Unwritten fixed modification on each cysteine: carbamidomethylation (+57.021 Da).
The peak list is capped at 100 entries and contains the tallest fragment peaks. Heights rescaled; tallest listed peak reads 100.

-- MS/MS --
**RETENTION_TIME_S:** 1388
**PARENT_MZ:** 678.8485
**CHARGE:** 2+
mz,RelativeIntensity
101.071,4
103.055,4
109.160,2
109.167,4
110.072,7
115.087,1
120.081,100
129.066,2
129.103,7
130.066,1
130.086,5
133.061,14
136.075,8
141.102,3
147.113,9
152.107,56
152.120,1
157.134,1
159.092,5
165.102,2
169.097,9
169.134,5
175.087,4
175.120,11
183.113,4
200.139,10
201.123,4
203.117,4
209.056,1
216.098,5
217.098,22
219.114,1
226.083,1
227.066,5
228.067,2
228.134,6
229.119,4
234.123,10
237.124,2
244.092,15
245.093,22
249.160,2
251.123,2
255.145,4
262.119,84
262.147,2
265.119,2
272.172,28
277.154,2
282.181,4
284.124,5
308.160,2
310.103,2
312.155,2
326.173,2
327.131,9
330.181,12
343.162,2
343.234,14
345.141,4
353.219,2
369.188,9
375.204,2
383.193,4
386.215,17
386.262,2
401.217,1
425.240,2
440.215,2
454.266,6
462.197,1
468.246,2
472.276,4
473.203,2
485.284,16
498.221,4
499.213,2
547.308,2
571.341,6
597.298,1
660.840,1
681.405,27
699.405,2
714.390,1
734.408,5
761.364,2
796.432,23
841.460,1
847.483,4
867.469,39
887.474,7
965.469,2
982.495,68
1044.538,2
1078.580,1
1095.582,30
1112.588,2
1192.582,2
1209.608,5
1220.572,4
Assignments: 120.081 [imm(F)], 262.119 [b2+], 982.495 [y8+], 867.469 [y7+], 1095.582 [y9+], 272.172 [y2+], 681.405 [y5+], 796.432 [y6+], 245.093 [b2-NH3+], 386.215 [y3+], 485.284 [y4+], 175.120 [y1+], 234.123 [a2+], 200.139 [NI-CO internal], 369.188 [y3-NH3+], 228.134 [NI internal], 255.145 [y2-NH3+], 201.123 [ID-CO internal], 229.119 [ID internal], 498.221 [DADK[+68.0262] internal], 383.193 [ADK[+68.0262] internal], 965.469 [y8-NH3+], 312.155 [DK[+68.0262] internal], 473.203 [b4-NH3+], 343.162 [NID internal], 375.204 [b3+]
Matches: {"FNIDADK[+68.0262]VNPR": "99%"}
PTMs: crotonylation on K7; Elemental formula: C60H93N17O19; Theoretical neutral mass: 1355.6834 Da; Mass error: -0.7 ppm; Share of listed intensity explained: 60%; Order taken from the database: F1-N2

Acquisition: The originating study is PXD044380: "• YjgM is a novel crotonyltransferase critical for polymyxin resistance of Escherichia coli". Taxon: Escherichia coli. Recorded for this sample: material: whole-cell protein; genotype: wild type; extract: crotonyl-lysine peptide enrichment. Proteins were digested with trypsin. For these measurements the instrument was Q Exactive and fragmentation was done by HCD.